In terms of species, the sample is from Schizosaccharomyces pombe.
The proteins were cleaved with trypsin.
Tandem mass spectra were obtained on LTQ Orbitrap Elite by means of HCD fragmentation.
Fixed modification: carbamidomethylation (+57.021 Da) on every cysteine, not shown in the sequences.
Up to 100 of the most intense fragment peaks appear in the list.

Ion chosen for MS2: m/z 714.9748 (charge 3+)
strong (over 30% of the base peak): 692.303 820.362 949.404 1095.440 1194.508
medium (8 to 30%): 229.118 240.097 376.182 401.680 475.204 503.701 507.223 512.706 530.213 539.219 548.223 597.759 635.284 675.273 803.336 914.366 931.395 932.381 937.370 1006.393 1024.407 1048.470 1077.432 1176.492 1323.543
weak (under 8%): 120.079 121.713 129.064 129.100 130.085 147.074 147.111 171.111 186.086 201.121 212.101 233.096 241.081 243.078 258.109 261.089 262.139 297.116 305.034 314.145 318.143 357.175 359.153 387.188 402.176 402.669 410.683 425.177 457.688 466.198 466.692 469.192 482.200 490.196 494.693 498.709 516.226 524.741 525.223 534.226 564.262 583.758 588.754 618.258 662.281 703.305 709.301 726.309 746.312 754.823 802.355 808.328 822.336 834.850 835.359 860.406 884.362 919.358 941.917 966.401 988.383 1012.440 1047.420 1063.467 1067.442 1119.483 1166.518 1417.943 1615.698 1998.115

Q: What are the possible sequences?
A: EMFREEDSAVEQGQMNDK (firm)

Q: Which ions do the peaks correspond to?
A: 147.111 = y1 | 262.139 = y2 | 376.182 = y3 | 507.223 = y4 | 635.284 = y5 | 318.143 = y5++ | 692.303 = y6 | 820.362 = y7 | 410.683 = y7++ | 949.404 = y8 | 475.204 = y8++ | 1048.470 = y9 | 524.741 = y9++ | 941.917 = y16++ | 261.089 = b2 | 564.262 = b4 | 822.336 = b6 | 937.370 = b7 | 469.192 = b7++ | 1024.407 = b8 | 512.706 = b8++ | 1095.440 = b9 | 548.223 = b9++ | 1194.508 = b10 | 597.759 = b10++ | 1323.543 = b11 | 662.281 = b11++ | 726.309 = b12++ | 754.823 = b13++ | 884.362 = b15++ | 129.100 = y1-H2O | 130.085 = y1-NH3 | 359.153 = y3-NH3 | 490.196 = y4-NH3 | 618.258 = y5-NH3 | 675.273 = y6-NH3 | 802.355 = y7-H2O | 803.336 = y7-NH3 | 401.680 = y7-H2O++ | 402.176 = y7-NH3++ | 931.395 = y8-H2O | 932.381 = y8-NH3 | 466.198 = y8-H2O++ | 466.692 = y8-NH3++ | 516.226 = y9-NH3++ | 243.078 = b2-H2O | 402.669 = b6-H2O++ | 919.358 = b7-H2O | 1006.393 = b8-H2O | 503.701 = b8-H2O++ | 1077.432 = b9-H2O | 539.219 = b9-H2O++ | 1176.492 = b10-H2O | 588.754 = b10-H2O++ | 746.312 = b13-NH3++ | 233.096 = a2 | 1067.442 = a9 | 1166.518 = a10 | 709.301 = parent-NH3+++ | 171.111 = internal AV | 186.086 = internal QG | 201.121 = internal VE-CO | 229.118 = internal VE | 240.097 = internal EQ-H2O | 258.109 = internal EQ | 314.145 = internal QGQ | 357.175 = internal VEQ | 387.188 = internal SAVE | 120.079 = immonium F

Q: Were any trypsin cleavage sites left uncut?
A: Missed cleavages: 1; C-terminal to R4.